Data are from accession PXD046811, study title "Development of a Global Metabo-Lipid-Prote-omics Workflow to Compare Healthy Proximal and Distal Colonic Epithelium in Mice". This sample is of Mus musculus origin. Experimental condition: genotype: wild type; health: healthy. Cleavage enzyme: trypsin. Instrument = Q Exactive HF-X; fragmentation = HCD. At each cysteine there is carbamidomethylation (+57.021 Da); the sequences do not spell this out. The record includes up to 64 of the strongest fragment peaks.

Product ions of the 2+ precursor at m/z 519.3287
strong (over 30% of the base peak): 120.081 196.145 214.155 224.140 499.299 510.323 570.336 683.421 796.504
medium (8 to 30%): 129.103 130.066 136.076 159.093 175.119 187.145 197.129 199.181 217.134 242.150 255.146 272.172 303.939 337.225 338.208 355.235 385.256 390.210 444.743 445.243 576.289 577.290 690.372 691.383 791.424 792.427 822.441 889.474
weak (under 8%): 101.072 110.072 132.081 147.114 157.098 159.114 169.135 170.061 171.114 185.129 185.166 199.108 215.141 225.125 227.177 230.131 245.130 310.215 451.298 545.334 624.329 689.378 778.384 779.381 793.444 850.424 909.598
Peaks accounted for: 175.119 y1, 272.172 y2, 385.256 y3, 499.299 y4, 570.336 y5, 683.421 y6, 796.504 y7, 909.598 y8, 242.150 b2, 355.235 b3, 255.146 y2-17, 224.140 b2-18, 225.125 b2-17, 337.225 b3-18, 338.208 b3-17, 101.072 a1, 214.155 a2, 510.323 prec-18^2, 185.129 internal LA, 199.181 internal LL-28, 227.177 internal LL
Proposed peptide: QLLLANIPR
Posterior probability: 99%
Chemical formula: C47H84N14O12; Monoisotopic mass: 1036.6393 Da; Matched intensity: 57%; Source protein: 11-beta-hydroxysteroid dehydrogenase type 2 (Hsd11b2, P51661); Protein positions: 281-289; Residues the ladder does not order: none